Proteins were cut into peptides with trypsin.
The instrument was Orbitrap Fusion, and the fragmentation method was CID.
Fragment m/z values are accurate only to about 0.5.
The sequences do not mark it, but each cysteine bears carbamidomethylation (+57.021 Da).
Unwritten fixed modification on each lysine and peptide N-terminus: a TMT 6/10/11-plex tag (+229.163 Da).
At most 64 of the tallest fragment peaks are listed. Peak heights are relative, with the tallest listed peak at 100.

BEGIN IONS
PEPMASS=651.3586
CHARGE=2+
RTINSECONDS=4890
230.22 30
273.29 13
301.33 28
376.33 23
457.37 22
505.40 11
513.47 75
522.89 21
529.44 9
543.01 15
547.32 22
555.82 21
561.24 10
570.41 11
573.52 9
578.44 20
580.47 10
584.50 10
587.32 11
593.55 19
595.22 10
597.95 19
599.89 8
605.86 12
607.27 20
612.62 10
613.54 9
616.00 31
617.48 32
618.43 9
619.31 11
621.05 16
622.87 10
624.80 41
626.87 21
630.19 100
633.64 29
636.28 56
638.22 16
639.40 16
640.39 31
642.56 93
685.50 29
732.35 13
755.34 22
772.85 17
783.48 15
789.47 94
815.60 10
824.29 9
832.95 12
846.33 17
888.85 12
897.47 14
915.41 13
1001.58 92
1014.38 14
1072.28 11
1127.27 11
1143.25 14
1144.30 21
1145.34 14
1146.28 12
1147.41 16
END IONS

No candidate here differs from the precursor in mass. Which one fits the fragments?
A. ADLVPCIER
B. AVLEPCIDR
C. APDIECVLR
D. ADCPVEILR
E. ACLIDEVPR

The answer is C. Series b and y, matched ions: 4 for A, 6 for B, 10 for C, 5 for D and 3 for E.

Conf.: 0.99
Peak annotations: 547.32 -> y4; 789.47 -> y6; 1001.58 -> y8; 301.33 -> b1; 513.47 -> b3; 755.34 -> b5; 915.41 -> b6; 1014.38 -> b7; 897.47 -> b6-H2O; 273.29 -> a1; 642.56 -> precursor-H2O++